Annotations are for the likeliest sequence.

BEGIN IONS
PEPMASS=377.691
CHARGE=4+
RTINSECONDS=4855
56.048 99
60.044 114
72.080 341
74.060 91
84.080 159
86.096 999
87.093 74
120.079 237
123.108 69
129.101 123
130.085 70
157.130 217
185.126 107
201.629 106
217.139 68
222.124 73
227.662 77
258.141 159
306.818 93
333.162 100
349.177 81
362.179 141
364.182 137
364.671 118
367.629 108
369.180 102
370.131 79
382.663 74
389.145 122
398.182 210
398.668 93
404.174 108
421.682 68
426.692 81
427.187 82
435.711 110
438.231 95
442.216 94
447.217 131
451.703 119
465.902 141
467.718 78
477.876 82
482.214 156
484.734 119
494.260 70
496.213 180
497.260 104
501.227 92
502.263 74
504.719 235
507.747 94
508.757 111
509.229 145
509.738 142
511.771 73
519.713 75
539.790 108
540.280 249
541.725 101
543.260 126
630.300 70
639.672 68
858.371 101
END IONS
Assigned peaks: no assignments
What it could be: unidentified
Measured neutral mass: 1506.735 Da

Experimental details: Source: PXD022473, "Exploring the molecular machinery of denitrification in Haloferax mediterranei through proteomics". The sample is from Haloferax mediterranei ATCC 33500. Experimental condition: strain: R-4 (ATCC 33500); material: membrane fraction (detergent micelles); genotype: wild type; treatment: anaerobic with 50 mM nitrate (denitrifying); time: 6 days anaerobic incubation; medium: 20% salt water with 0.5% yeast extract; extract: Triton X-100 solubilised membrane proteins; method: reversed-phase peptide LC, positive ESI QTOF, Auto MS/MS. Peptides were generated by digestion with trypsin. Dissociation method: CID.